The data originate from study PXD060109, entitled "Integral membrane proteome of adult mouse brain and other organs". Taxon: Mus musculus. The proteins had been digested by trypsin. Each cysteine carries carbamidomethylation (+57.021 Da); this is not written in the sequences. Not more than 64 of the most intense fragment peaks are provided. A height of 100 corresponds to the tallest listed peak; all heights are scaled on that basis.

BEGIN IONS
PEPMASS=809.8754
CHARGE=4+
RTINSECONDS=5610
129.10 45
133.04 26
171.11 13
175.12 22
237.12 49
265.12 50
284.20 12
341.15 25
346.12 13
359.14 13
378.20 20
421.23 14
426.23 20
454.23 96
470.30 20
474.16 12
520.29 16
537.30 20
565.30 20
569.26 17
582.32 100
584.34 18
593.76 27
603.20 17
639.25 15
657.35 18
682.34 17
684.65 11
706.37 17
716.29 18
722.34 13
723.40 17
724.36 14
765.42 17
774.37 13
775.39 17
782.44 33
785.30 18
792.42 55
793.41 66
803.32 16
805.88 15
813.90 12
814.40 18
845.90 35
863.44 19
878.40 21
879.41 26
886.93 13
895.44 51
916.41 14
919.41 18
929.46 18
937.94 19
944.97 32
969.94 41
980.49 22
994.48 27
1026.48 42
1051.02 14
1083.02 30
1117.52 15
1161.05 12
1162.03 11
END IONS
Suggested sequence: CPTDELSLSNCAVVNEKDFQSGQHVM[+15.9949]VR
Assignment confidence: 99%
Modifications: oxidation on M26
Molecular formula: C133H214N40O48S3
Intensity explained: 29%
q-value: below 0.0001
Protein: Vesicle-fusing ATPase (Nsf, P46460)
Order not fixed by the main ion series: C1-T3, N10-C11, N15-E16, K17-Q20, S21-Q23, M26-V27
Annotated peaks:
- 133.04: a_1
- 175.12: y_1
- 346.12: internal TDE
- 359.14: b_3
- 421.23: y_3
- 474.16: b_4
- 520.29: y_4
- 603.20: b_5
- 657.35: y_5
- 716.29: b_6
- 724.36: y_12(2+)
- 774.37: y_20(3+)
- 785.30: b_7-H2O
- 803.32: b_7
- 845.90: y_14(2+)
- 863.44: y_15-CH4SO(2+)
- 886.93: y_15-NH3(2+)
- 895.44: y_15(2+)
- 916.41: b_8
- 929.46: y_8
- 944.97: y_16(2+)
- 980.49: y_17(2+)
- 1117.52: y_19(2+)
- 1161.05: y_20(2+)